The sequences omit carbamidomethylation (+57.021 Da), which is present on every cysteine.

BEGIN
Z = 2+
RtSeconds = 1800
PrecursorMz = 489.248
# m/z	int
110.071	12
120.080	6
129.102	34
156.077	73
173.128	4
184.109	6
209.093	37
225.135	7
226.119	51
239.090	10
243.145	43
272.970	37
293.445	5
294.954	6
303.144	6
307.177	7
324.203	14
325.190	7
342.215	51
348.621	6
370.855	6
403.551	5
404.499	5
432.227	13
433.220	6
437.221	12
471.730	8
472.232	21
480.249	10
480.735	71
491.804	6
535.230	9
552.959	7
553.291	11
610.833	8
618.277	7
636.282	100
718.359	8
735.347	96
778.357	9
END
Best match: NKVTMTFH
Posterior probability: 0.99
Molecular formula: C43H68N12O12S | Protein: Cysteine dioxygenase type 1 (CDO1, Q16878) | Location: 175-182 | Observed mass: 976.481 Da | Order taken from the database: M5-T6
Assignments:
mz,ion
156.08,y1
303.14,y2
535.23,y4
636.28,y5
735.35,y6
432.23,y7^2
243.15,b2
342.22,b3
618.28,y5-H2O
225.14,b2-H2O
226.12,b2-NH3
324.20,b3-H2O
325.19,b3-NH3
480.74,p-NH3^2
110.07,imm(H)
120.08,imm(F)

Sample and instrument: The sample was prepared from Homo sapiens. Fragmentation used: HCD.